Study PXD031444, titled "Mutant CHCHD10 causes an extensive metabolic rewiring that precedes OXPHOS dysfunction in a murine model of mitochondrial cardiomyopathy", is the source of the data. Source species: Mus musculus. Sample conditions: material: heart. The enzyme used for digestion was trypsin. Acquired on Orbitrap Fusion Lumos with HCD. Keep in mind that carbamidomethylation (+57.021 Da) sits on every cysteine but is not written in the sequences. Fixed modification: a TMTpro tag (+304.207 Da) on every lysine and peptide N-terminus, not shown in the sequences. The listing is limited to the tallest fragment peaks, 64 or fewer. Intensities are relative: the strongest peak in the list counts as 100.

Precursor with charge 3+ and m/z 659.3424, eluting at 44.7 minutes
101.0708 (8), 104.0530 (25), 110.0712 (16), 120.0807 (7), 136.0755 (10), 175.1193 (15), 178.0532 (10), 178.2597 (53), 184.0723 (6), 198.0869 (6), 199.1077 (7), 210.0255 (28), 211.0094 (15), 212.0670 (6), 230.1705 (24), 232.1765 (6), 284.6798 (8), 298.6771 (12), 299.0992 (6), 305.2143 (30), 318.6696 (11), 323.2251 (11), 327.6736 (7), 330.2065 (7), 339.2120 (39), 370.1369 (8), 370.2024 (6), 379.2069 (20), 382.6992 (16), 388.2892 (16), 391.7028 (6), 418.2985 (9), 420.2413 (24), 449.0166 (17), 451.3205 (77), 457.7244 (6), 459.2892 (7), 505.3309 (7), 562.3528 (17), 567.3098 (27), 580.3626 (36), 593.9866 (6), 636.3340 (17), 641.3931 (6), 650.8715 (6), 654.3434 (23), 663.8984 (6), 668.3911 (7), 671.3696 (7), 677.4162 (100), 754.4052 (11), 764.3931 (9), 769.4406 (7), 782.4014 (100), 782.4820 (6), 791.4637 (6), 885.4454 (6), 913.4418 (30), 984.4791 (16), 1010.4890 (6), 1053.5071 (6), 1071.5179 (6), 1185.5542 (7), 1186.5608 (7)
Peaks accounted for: y1 +K = 451.3205 | y2 +E = 580.3626 | y3 +P = 677.4162 | y3²⁺ = 339.2120 | y4 +N = 791.4637 | b1 +D = 420.2413 | b2 +F = 567.3098 | b3 +S = 654.3434 | b4 +Q = 782.4014 | b5 +M = 913.4418 | b6 +A = 984.4791 | b7 +S = 1071.5179 | b8 +N = 1185.5542 | y2-H2O = 562.3528 | y3-H2O²⁺ = 330.2065 | b3-H2O = 636.3340 | b4-H2O = 764.3931 | b7-H2O = 1053.5071 | a4 = 754.4052 | a5 = 885.4454 | imm Q = 101.0708 | imm M = 104.0530 | imm F = 120.0807 | whole tag = 305.2143 | b8 M+1 = 1186.5608
Potential peptides: {"DFSQMASNNPEK": "confident"}
Modified residues: only the fixed ones
Error: +4.4 ppm
Matched intensity: 60%
Bonds covered: 11 of 11
Protein: Arf-GAP with coiled-coil, ANK repeat and PH domain-containing protein 2 (Acap2, Q6ZQK5)
Location: 748-759
Protein's organism: Mus musculus
Residues the ladder does not order: none